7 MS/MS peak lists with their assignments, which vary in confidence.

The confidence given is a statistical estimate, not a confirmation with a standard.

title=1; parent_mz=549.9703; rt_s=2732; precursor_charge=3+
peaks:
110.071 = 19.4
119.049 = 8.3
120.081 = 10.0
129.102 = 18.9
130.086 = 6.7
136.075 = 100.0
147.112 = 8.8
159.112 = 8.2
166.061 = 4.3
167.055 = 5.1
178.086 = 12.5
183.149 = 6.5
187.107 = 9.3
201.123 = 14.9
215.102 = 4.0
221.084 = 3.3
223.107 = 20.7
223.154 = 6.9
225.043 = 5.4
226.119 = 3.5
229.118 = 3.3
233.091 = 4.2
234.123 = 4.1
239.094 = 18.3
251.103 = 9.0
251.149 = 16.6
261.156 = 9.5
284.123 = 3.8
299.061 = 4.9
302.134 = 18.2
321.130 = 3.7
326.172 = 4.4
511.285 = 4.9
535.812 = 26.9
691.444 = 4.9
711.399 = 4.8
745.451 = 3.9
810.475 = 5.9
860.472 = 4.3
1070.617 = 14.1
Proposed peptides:
1. YSVDIPLDK(cam)TVVNK - 0.35
Fragment assignments:
- 147.112: y1
- 261.156: y2
- 745.451: y6
- 860.472: y7
- 1070.617: y9
- 535.812: y9^2
- 251.103: b2
- 129.102: y1-H2O
- 130.086: y1-NH3
- 233.091: b2-H2O
- 223.107: a2
- 159.112: int(SV-CO)
- 187.107: int(SV)
- 201.123: int(TV)
- 215.102: int(VD)
- 229.118: int(DI)
- 284.123: int(SVD-H2O)
- 302.134: int(SVD)
- 326.172: int(DIP)
- 511.285: int(PLDK(cam))
- 711.399: int(PLDK(cam)TV)
- 136.075: immonium Y

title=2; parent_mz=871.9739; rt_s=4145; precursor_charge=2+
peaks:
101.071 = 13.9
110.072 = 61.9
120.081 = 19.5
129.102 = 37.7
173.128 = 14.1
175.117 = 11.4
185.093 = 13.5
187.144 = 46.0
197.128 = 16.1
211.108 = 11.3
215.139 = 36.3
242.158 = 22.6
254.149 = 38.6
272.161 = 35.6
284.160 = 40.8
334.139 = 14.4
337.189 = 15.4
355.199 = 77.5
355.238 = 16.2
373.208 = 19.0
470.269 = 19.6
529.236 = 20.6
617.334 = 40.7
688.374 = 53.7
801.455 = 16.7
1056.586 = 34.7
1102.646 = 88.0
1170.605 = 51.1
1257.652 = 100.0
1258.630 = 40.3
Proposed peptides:
1. ASLTLSGGPSALAFDLSK(+8) - 0.99
Chemical formula: C71[13C]6H127N17[15N]2O26 | Intensity explained: 65% | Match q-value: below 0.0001
Fragment assignments:
- 242.158: y2
- 355.238: y3
- 470.269: y4
- 617.334: y5
- 688.374: y6
- 801.455: y7
- 1056.586: y10
- 1170.605: y12
- 1257.652: y13
- 272.161: b3
- 373.208: b4
- 254.149: b3-H2O
- 355.199: b4-H2O
- 185.093: int(PS)
- 187.144: int(LT-CO)
- 197.128: int(LT-H2O)
- 215.139: int(LT)
- 334.139: int(AFD)
- 120.081: immonium F

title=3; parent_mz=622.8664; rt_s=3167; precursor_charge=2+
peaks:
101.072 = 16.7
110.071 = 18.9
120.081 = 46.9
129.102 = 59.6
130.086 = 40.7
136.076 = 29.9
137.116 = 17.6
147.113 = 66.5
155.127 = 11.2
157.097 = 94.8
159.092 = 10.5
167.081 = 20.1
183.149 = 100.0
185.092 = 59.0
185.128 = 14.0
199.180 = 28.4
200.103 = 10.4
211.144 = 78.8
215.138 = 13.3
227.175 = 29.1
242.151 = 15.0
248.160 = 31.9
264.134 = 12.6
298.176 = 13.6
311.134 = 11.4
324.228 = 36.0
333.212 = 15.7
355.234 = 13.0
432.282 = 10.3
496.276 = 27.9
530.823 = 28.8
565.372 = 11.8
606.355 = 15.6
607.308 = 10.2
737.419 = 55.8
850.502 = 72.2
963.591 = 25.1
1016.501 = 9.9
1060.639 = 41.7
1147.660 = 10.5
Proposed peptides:
1. PSPLLLQYSVK - 0.99
Chemical formula: C59H97N13O16 | Intensity explained: 81% | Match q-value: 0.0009
Fragment assignments:
- 147.113: y1
- 333.212: y3
- 496.276: y4
- 737.419: y6
- 850.502: y7
- 963.591: y8
- 1060.639: y9
- 530.823: y9^2
- 185.092: b2
- 129.102: y1-H2O
- 130.086: y1-NH3
- 607.308: y5-NH3
- 167.081: b2-H2O
- 264.134: b3-H2O
- 157.097: a2
- 183.149: int(PL-CO)
- 199.180: int(LL-CO)
- 211.144: int(PL)
- 227.175: int(LL)
- 242.151: int(LQ)
- 298.176: int(SPL)
- 324.228: int(PLL)
- 355.234: int(LLQ)
- 565.372: int(PLLLQ)
- 101.072: immonium Q
- 136.076: immonium Y

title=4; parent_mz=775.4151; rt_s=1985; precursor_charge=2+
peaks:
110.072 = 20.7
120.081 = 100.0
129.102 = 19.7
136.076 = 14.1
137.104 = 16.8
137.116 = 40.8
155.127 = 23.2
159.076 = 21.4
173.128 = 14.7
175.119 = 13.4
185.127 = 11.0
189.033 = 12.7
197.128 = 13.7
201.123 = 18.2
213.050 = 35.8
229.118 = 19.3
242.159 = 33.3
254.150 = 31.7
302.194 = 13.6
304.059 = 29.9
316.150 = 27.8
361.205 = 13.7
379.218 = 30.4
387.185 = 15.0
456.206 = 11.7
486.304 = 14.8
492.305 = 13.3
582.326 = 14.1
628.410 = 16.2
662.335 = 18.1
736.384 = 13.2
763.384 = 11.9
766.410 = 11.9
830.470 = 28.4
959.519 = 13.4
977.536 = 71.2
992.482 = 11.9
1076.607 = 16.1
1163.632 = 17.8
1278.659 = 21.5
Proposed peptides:
1. ASLDSVFSDK(+8)LHSK(+8) - 0.99
Chemical formula: C55[13C]12H108N14[15N]4O23 | Intensity explained: 72% | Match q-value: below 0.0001
Fragment assignments:
- 155.127: y1
- 242.159: y2
- 379.218: y3
- 492.305: y4
- 628.410: y5
- 830.470: y7
- 977.536: y8
- 1076.607: y9
- 1163.632: y10
- 582.326: y10^2
- 1278.659: y11
- 159.076: b2
- 387.185: b4
- 137.116: y1-H2O
- 361.205: y3-H2O
- 959.519: y8-H2O
- 254.150: b3-H2O
- 456.206: b5-H2O
- 766.410: precursor-H2O^2
- 173.128: int(SL-CO)
- 201.123: int(SL)
- 229.118: int(LD)
- 316.150: int(SLD)
- 110.072: immonium H
- 120.081: immonium F

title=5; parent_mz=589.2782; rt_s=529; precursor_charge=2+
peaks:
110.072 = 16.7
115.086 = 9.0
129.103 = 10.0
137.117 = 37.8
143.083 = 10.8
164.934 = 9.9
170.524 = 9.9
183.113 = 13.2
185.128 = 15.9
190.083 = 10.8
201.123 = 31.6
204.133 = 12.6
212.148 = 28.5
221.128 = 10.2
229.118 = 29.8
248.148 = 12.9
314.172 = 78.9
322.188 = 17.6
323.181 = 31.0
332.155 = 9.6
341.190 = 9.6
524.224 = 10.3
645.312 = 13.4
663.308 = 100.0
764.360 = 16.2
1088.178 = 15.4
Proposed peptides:
1. LDGQTPHDER(+10) - 0.99
Chemical formula: C41[13C]6H74N12[15N]4O19 | Intensity explained: 54% | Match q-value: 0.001
Fragment assignments:
- 185.128: y1
- 314.172: y2
- 663.308: y5
- 332.155: y5^2
- 764.360: y6
- 229.118: b2
- 524.224: y9-NH3^2
- 201.123: a2
- 110.072: immonium H

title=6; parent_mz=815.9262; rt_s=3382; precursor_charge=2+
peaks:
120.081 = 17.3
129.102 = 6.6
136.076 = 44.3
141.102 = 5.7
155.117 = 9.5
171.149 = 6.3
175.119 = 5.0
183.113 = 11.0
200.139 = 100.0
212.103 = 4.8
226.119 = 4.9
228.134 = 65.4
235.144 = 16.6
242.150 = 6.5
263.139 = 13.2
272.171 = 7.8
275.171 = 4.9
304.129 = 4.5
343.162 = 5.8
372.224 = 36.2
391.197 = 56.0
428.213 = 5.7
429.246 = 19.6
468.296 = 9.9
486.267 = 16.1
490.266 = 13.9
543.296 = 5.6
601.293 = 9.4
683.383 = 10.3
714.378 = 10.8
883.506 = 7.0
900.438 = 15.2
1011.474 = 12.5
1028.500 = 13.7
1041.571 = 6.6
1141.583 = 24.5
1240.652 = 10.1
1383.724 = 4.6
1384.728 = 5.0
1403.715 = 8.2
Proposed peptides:
1. NIYVLQE(cam)LDNPGAK - 0.75
Fragment assignments:
- 275.171: y3
- 372.224: y4
- 486.267: y5
- 601.293: y6
- 714.378: y7
- 900.438: y8
- 1028.500: y9
- 1141.583: y10
- 1240.652: y11
- 1403.715: y12
- 228.134: b2
- 391.197: b3
- 490.266: b4
- 129.102: y1-H2O
- 1011.474: y9-NH3
- 200.139: a2
- 212.103: int(NP)
- 226.119: int(PGA)
- 235.144: int(YV-CO)
- 242.150: int(LQ)
- 263.139: int(YV)
- 343.162: int(LDN)
- 428.213: int(LQE(cam))
- 136.076: immonium Y

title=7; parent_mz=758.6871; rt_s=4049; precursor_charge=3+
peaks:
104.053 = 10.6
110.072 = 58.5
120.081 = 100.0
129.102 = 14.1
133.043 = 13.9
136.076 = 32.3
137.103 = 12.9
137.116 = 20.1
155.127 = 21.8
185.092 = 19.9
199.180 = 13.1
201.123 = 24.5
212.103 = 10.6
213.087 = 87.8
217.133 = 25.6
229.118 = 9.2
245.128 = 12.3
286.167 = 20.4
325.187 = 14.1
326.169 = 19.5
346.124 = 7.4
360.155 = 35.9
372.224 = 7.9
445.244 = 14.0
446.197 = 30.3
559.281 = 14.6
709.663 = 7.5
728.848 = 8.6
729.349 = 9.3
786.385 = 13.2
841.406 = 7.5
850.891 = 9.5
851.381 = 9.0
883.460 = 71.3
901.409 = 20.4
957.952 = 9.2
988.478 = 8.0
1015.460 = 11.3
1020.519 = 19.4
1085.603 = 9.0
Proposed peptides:
1. FPDITEDC(cam)YLHPNILC(cam)MK(+8) - 0.99
Chemical formula: C94[13C]6H152N22[15N]2O30S3 | Intensity explained: 87% | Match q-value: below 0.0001
Fragment assignments:
- 155.127: y1
- 286.167: y2
- 446.197: y3
- 559.281: y4
- 883.460: y7
- 1020.519: y8
- 728.848: y11^2
- 850.891: y13^2
- 901.409: y14^2
- 957.952: y15^2
- 1015.460: y16^2
- 709.663: y17^3
- 245.128: b2
- 360.155: b3
- 137.116: y1-H2O
- 217.133: a2
- 185.092: int(PD-CO)
- 201.123: int(DI-CO)
- 212.103: int(PN)
- 213.087: int(PD)
- 229.118: int(DI)
- 325.187: int(PNI)
- 326.169: int(PDI)
- 346.124: int(TED)
- 104.053: immonium M
- 110.072: immonium H
- 120.081: immonium F
- 133.043: immonium C(cam)
- 136.076: immonium Y
- 729.349: y11^2 13C

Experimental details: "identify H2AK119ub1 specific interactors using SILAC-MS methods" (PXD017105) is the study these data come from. Species sampled: Homo sapiens. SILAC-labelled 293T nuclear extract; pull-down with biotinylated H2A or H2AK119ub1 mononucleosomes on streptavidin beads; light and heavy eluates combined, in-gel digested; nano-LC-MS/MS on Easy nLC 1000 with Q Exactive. The sample: strain: HEK293T; material: nuclear extract pull-down; extract: mononucleosome pull-down, in-gel digest; bait: H2AK119ub1 mononucleosome and unmodified H2A mononucleosome mixed. Enzymatic digestion was performed using trypsin. Measured on Q Exactive (HCD).